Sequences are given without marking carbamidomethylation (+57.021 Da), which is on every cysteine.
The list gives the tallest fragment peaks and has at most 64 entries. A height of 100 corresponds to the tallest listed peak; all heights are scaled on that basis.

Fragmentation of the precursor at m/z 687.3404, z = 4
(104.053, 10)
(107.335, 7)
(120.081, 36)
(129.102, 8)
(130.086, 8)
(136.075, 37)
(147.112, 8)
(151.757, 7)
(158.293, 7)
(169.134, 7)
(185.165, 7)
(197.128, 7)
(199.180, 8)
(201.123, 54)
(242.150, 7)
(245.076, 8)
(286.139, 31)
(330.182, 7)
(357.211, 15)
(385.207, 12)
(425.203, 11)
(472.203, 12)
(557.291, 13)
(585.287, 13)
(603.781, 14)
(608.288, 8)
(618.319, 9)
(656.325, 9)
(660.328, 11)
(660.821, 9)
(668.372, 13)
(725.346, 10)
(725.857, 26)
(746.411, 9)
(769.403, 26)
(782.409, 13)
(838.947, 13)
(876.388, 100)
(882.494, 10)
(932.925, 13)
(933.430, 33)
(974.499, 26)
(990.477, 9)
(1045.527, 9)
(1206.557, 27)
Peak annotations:
104.053: imm(M)
201.123: a2
242.150: internal-LQ
245.076: internal-DE
472.203: b4
557.291: a5
585.287: b5
603.781: y10^2
618.319: y5
660.328: y11^2
746.411: y6
769.403: b7
876.388: y15^2
882.494: b8
932.925: y16^2
990.477: y8
1206.557: y10
Interpretation: DLQDIIAILGMDELSEEDKNTVER (confidence 90%)
Modifications: none
Formula: C115H192N30O45S
Calculated monoisotopic mass: 2745.3379 Da
Precursor mass error: -1.9 ppm
Bonds covered: 10 of 23
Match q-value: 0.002

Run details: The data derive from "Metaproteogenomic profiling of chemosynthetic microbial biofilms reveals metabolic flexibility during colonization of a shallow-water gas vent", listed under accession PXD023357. Protein cleavage by trypsin.